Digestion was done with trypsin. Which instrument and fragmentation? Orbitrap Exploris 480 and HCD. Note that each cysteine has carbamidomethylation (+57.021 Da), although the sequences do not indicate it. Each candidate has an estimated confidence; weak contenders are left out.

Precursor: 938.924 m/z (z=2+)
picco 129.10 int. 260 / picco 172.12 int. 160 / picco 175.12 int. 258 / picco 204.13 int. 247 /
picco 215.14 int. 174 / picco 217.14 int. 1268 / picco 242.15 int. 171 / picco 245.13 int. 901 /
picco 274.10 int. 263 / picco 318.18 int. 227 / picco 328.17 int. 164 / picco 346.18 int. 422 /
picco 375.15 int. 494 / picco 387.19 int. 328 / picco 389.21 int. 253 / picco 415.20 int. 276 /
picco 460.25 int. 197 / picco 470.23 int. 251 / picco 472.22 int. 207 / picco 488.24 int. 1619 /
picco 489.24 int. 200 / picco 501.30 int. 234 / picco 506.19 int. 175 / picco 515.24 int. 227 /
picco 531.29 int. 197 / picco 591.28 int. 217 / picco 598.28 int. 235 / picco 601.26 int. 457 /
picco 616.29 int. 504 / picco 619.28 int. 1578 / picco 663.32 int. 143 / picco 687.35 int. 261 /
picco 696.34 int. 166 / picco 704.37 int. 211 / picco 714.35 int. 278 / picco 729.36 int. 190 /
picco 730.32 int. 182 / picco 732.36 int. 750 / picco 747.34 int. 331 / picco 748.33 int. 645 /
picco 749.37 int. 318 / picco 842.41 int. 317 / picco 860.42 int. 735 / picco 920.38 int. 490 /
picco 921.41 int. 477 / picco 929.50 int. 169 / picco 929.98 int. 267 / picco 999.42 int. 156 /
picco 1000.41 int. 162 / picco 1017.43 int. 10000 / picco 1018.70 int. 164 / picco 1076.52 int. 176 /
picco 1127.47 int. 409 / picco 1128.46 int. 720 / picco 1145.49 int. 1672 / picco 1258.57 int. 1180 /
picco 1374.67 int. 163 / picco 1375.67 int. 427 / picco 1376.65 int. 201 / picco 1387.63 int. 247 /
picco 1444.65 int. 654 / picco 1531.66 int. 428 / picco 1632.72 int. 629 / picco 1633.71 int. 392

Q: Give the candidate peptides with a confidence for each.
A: MITSGELQPGDEMPSER, firm, 99%

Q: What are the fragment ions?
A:
175.12 → y1
215.14 → int IT
217.14 → a2
242.15 → int LQ
245.13 → b2
274.10 → int SGE
328.17 → b3-H2O
346.18 → b3
375.15 → int TSGE
387.19 → int SGEL
415.20 → b4-H2O
472.22 → b5-H2O
488.24 → y4
591.28 → a6
601.26 → b6-H2O
619.28 → b6
704.37 → a7
714.35 → b7-H2O
730.32 → y6-H2O
732.36 → b7
748.33 → y6
842.41 → b8-H2O
860.42 → b8
920.38 → y8
999.42 → y9-H2O
1000.41 → y9-NH3
1017.43 → y9
1127.47 → y10-H2O
1128.46 → y10-NH3
1145.49 → y10
1258.57 → b12
1387.63 → y12
1444.65 → y13
1531.66 → y14
1632.72 → y15
Probable co-eluting peptide: KATTVGEINEAVMAAANGK, 2+, precursor 937.99. Ions: y2 204.13, y3 318.18, y4 389.21, b5 501.30, y6 531.29, y14 1374.67